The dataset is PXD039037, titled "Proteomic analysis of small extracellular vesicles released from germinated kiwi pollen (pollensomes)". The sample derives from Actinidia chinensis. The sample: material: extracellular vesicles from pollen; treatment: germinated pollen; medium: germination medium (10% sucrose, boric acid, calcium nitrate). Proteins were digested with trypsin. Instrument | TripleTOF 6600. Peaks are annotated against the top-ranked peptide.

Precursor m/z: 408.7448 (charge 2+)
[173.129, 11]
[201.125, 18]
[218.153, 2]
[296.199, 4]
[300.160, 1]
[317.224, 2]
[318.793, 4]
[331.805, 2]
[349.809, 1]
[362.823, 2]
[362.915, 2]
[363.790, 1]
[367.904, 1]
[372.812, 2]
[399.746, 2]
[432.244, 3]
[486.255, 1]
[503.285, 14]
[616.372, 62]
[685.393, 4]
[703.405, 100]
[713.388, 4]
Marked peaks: y2 at 218.153 | y3 at 317.224 | y4 at 432.244 | y5 at 503.285 | y6 at 616.372 | y7 at 703.405 | b2 at 201.125 | y5-NH3 at 486.255 | y7-H2O at 685.393 | b3-H2O at 296.199 | a2 at 173.129 | prec-H2O(2+) at 399.746 | int. LAD at 300.160
Proposed sequence: ISLADVAK
Reliability: secure
Also possible: none found
Mass error: -0.3 ppm
Order not shown by the fragments: A7-K8